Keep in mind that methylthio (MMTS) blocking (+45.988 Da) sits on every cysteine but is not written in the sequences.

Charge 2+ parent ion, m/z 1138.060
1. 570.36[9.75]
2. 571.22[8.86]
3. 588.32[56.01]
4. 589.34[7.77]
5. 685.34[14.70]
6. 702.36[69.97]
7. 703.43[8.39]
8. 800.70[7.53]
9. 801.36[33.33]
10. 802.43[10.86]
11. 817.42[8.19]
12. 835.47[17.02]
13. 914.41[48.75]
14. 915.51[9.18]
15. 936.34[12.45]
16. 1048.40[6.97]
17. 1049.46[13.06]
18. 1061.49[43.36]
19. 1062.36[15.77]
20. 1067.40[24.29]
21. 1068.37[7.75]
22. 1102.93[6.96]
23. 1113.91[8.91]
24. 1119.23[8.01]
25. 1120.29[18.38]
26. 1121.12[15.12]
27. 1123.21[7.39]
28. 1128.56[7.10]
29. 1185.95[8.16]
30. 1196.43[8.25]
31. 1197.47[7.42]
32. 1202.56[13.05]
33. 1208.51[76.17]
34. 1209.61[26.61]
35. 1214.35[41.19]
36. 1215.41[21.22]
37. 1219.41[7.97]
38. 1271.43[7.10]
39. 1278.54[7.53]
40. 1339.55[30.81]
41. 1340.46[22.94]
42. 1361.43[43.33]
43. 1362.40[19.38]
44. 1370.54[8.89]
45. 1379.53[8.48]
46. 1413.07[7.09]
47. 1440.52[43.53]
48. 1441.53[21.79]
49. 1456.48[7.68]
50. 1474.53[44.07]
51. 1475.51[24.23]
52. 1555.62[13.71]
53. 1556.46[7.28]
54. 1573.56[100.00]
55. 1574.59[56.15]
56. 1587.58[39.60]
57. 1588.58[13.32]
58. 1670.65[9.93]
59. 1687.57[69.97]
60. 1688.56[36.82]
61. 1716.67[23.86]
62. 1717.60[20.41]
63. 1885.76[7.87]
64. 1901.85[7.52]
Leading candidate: GKTSGQEFTMFFIVNPTENK, very strong, 99%
Modifications: none | Monoisotopic mass: 2274.0991 Da | Intensity explained: 86% | Bond coverage: 12 of 19 | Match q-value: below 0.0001 | Order taken from the database: G1-S4, G5-Q6, P16-T17, E18-K20
Ion assignments: [(588.32, "y5"), (589.34, "y5 isotope"), (702.36, "y6"), (703.43, "y6 isotope"), (801.36, "y7"), (802.43, "y7 isotope"), (817.42, "b8-H2O"), (835.47, "b8 or b15-H2O^2"), (914.41, "y8"), (915.51, "y8 isotope"), (936.34, "b9"), (1049.46, "b10-H2O"), (1061.49, "y9"), (1062.36, "y9 isotope"), (1067.40, "b10"), (1068.37, "b10 isotope"), (1196.43, "b11-H2O"), (1208.51, "y10"), (1209.61, "y10 isotope"), (1214.35, "b11"), (1215.41, "b11 isotope"), (1339.55, "y11"), (1340.46, "y11 isotope"), (1361.43, "b12"), (1362.40, "b12 isotope"), (1440.52, "y12"), (1441.53, "y12 isotope"), (1456.48, "b13-H2O"), (1474.53, "b13"), (1475.51, "b13 isotope"), (1555.62, "b14-H2O"), (1556.46, "b14-H2O isotope"), (1573.56, "b14"), (1574.59, "b14 isotope"), (1587.58, "y13"), (1588.58, "y13 isotope"), (1670.65, "b15-NH3"), (1687.57, "b15"), (1688.56, "b15 isotope"), (1716.67, "y14"), (1717.60, "y14 isotope"), (1885.76, "b17"), (1901.85, "y16")]

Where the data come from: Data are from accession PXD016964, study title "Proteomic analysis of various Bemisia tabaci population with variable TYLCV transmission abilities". Source species: Bemisia tabaci. Proteolysis: trypsin. Source instrument: LTQ Orbitrap Velos. Fragment tolerance: 0.5 m/z.